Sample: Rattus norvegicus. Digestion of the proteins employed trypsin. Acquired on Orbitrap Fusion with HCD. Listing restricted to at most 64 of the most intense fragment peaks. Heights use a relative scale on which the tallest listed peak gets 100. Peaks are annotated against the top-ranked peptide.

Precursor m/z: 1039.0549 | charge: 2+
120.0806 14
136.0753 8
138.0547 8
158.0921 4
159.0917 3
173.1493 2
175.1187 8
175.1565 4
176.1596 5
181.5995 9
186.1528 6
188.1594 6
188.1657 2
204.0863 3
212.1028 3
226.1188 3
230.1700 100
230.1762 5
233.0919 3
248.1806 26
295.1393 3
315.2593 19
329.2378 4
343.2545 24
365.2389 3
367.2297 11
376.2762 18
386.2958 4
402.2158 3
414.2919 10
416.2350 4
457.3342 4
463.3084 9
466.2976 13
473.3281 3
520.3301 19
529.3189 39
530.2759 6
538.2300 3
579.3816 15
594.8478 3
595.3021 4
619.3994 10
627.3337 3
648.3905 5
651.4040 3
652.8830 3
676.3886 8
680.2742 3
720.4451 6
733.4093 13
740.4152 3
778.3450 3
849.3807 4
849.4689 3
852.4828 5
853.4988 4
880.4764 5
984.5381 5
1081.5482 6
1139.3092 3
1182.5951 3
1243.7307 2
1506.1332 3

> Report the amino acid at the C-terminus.
K (lysine).

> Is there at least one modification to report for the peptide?
Yes, specifically a TMT 6/10/11-plex tag on the N-terminus and a TMT 6/10/11-plex tag on K15.

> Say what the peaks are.
  376.2762 y1
  463.3084 y2
  520.3301 y3
  619.3994 y4
  720.4451 y5
  343.2545 b1
  414.2919 b2
  529.3189 b3
  676.3886 b4
  733.4093 b5
  880.4764 b6
  1081.5482 b8
  315.2593 a1
  386.2958 a2
  648.3905 a4
  852.4828 a6
  120.0806 immonium F
  230.1700 intact tag

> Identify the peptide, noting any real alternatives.
(tmt)-IADFGFSNEFTVGSK(tmt)
Estimated confidence: 99%
Next best: n/a

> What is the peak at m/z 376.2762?
The ion y1 gives the peak at m/z 376.2762; it corresponds to the last residue (K), charge 1+.

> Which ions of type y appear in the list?
y1, y2, y3, y4 and y5.